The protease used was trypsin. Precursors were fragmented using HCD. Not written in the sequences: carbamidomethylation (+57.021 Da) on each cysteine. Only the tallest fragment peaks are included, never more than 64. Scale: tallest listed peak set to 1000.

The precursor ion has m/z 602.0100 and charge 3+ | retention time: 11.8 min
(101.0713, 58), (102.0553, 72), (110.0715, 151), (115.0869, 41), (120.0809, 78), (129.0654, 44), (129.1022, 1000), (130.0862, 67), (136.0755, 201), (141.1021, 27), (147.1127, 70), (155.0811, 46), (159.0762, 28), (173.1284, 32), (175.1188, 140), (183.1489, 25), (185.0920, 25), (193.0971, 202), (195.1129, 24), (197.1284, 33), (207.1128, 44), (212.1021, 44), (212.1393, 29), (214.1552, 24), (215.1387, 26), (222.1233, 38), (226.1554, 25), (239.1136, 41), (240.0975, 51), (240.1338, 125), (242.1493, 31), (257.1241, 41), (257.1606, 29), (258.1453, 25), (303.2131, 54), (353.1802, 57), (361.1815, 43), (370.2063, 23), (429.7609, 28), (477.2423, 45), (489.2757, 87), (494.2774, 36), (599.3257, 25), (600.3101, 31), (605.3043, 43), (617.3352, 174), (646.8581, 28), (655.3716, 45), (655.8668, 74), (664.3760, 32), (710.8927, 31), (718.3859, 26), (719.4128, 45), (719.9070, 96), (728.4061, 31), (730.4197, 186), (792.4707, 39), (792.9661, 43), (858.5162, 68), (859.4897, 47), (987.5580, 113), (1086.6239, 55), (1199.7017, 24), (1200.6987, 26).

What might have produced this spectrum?
GYKQQLVEKLQGERK - 99%

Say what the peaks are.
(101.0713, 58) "immonium Q", (102.0553, 72) "immonium E", (110.0715, 151) "?", (115.0869, 41) "?", (120.0809, 78) "?", (129.0654, 44) "?", (129.1022, 1000) "y1-H2O", (130.0862, 67) "y1-NH3", (136.0755, 201) "immonium Y", (141.1021, 27) "?", (147.1127, 70) "y1", (155.0811, 46) "?", (159.0762, 28) "?", (173.1284, 32) "?", (175.1188, 140) "?", (183.1489, 25) "?", (185.0920, 25) "?", (193.0971, 202) "a2", (195.1129, 24) "?", (197.1284, 33) "?", (207.1128, 44) "?", (212.1021, 44) "?", (212.1393, 29) "?", (214.1552, 24) "internal QL-CO", (215.1387, 26) "?", (222.1233, 38) "?", (226.1554, 25) "?", (239.1136, 41) "?", (240.0975, 51) "?", (240.1338, 125) "internal EK-H2O", (242.1493, 31) "internal QL", (257.1241, 41) "internal QQ", (257.1606, 29) "internal KQ", (258.1453, 25) "internal EK", (303.2131, 54) "y2", (353.1802, 57) "?", (361.1815, 43) "?", (370.2063, 23) "internal QQL", (429.7609, 28) "y7^2", (477.2423, 45) "b4", (489.2757, 87) "y4", (494.2774, 36) "y8^2", (599.3257, 25) "y5-H2O", (600.3101, 31) "y5-NH3", (605.3043, 43) "b5", (617.3352, 174) "y5", (646.8581, 28) "?", (655.3716, 45) "y11-H2O^2", (655.8668, 74) "y11-NH3^2", (664.3760, 32) "?", (710.8927, 31) "?", (718.3859, 26) "b6", (719.4128, 45) "y12-H2O^2", (719.9070, 96) "y12-NH3^2", (728.4061, 31) "y12^2", (730.4197, 186) "y6", (792.4707, 39) "y13^2", (792.9661, 43) "y13^2 iso1", (858.5162, 68) "y7", (859.4897, 47) "?", (987.5580, 113) "y8", (1086.6239, 55) "y9", (1199.7017, 24) "y10", (1200.6987, 26) "y10 iso1".

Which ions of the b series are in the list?
b4, b5 and b6.